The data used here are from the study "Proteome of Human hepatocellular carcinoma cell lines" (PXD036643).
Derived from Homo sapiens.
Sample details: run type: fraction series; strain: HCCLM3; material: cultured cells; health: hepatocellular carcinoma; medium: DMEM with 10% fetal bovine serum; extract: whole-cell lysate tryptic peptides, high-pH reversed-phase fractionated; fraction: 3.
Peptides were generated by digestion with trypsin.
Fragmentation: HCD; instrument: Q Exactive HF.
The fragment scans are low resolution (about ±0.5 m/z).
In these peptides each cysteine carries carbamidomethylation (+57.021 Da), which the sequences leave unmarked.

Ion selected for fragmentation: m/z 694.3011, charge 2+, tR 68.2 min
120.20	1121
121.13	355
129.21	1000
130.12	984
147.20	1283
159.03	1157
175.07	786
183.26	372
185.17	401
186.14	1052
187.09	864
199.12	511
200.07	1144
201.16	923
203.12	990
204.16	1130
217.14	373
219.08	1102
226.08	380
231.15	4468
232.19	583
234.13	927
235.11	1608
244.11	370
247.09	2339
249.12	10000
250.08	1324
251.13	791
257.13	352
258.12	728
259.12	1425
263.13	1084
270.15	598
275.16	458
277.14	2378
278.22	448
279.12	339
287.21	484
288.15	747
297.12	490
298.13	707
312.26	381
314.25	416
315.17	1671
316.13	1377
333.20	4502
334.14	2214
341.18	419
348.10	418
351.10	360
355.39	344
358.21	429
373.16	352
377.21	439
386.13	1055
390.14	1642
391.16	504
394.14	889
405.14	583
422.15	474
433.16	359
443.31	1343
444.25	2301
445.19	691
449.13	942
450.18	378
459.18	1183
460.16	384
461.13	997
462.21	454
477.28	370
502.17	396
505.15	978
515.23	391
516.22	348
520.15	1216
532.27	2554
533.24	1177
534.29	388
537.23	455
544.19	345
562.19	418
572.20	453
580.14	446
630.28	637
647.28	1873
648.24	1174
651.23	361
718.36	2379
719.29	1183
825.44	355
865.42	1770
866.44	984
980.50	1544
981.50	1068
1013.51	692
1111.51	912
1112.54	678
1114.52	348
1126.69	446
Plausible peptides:
1) EFMDFADAQWK	secure, 99%
Modified residues: none
Molecular formula: C64H86N14O19S
Monoisotopic mass: 1386.5914 Da
Explained intensity: 47%
From protein: UDP-glucuronosyltransferase 1A8 (UGT1A8, Q9HAW9)
Protein's organism: Homo sapiens
Neutral mass: 1386.588 Da
Explained peaks:
imm F: 120.20
y1: 147.20
imm W: 159.03
a2: 249.12
b2-H2O: 259.12
b2: 277.14
y2-H2O: 315.17
y2: 333.20
b3-H2O: 390.14
y3-H2O: 443.31
y3-NH3: 444.25
y3-NH3 isotope: 445.19
y3: 461.13
b4-H2O: 505.15
y4-NH3: 515.23
y4: 532.27
y4 isotope: 533.24
y5: 647.28
y6: 718.36
y6 isotope: 719.29
y7: 865.42
y7 isotope: 866.44
y8: 980.50
y8 isotope: 981.50
y9: 1111.51
y9 isotope: 1112.54